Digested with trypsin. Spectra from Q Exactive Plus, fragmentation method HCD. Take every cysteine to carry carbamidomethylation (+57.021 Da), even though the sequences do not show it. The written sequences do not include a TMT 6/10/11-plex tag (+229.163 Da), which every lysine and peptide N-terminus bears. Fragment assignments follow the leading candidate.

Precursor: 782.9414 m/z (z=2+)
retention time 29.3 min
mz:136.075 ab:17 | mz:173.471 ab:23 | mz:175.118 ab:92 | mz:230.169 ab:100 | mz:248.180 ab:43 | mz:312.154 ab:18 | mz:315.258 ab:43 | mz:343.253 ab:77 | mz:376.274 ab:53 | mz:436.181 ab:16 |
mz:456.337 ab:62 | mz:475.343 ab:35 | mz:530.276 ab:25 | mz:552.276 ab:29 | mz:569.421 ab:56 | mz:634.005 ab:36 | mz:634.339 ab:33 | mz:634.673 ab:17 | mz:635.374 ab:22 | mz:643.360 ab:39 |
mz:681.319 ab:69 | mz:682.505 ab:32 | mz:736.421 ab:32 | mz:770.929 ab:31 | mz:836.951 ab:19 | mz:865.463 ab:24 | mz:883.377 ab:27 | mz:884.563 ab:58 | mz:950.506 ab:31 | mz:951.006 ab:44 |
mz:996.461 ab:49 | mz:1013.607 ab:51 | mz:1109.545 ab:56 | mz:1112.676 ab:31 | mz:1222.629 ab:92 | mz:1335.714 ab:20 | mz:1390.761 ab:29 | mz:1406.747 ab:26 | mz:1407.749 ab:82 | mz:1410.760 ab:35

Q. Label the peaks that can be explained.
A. 175.118 [y(1) +R]; 552.276 [y(4) +VYD]; 681.319 [y(5) +E]; 883.377 [y(7) +SD]; 996.461 [y(8) +L]; 1109.545 [y(9) +I]; 1222.629 [y(10) +I]; 343.253 [b(1) +I]; 456.337 [b(2) +I]; 569.421 [b(3) +I]; 682.505 [b(4) +L]; 884.563 [b(6) +SD]; 1013.607 [b(7) +E]; 1112.676 [b(8) +V]; 1390.761 [b(10) +YD]; 436.181 [y(3)-NH3]; 315.258 [a(1)]; 136.075 [Y immonium]; 230.169 [tag ion]

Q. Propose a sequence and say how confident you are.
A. IIILSDEVYDR (prob. 0.99)

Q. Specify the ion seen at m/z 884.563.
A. m/z 884.563 is identified as b(6), representing the first 6 residues (IIILSD), charge 1+.

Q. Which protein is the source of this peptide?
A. Aminotransferase-like protein (CTHT_0001820, G0RZ61, Chaetomium thermophilum), residues 230 to 240.

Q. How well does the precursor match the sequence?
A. m/z (calc) = 782.9428; error = -1.8 ppm.

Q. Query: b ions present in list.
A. b1, b2, b3, b4, b6, b7, b8 and b10.